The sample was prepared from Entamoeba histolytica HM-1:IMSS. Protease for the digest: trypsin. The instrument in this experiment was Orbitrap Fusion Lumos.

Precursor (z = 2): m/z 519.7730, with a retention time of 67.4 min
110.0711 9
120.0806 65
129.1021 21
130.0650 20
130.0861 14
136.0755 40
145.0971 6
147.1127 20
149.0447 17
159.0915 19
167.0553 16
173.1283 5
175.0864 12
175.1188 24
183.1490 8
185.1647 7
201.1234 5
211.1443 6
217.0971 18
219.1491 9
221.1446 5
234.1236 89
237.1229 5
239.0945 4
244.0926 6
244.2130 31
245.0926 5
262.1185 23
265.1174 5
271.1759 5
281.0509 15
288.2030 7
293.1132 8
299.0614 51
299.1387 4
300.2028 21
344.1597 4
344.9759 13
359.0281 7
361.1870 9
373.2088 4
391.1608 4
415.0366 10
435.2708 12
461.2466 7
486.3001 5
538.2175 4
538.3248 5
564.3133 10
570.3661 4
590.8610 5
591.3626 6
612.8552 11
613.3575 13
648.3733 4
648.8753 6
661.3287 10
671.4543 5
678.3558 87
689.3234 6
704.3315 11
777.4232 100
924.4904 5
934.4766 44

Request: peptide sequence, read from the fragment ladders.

Neutral mass 1037.531 Da (precursor m/z 519.7730, 2+).

y series, read from the C-terminus, beginning at water plus a proton (19.018):
y1 175.1188: +156.1010 = R
y2 288.2030: +113.0842 = L/I
y3 435.2708: +147.0678 = F
y4 564.3133: +129.0425 = E
y5 678.3558: +114.0425 = N
y6 777.4232: +99.0674 = V
y7 924.4904: +147.0672 = F
From the last y ion to the whole peptide (MH+): 114.05 = N

b ladder from the N-terminus, baseline proton = 1.007:
b2 262.1185: +261.1112 = possibly F + N (order not shown)
b3 361.1870: +99.0685 = V

The peptide matched here is NFVNEFIR; its mass is calculated as 1037.529 Da. Telling L from I takes more than these masses.

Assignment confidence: 99%
What each peak is:
Imm-F	120.0806
y1	175.1188
a2	234.1236
int(NE)	244.0926
b2-17	245.0926
b2	262.1185
y2-17	271.1759
y2	288.2030
b3-17	344.1597
b3	361.1870
int(NEF)	391.1608
y3	435.2708
y4	564.3133
y5-17	661.3287
y5	678.3558
y6	777.4232
y7	924.4904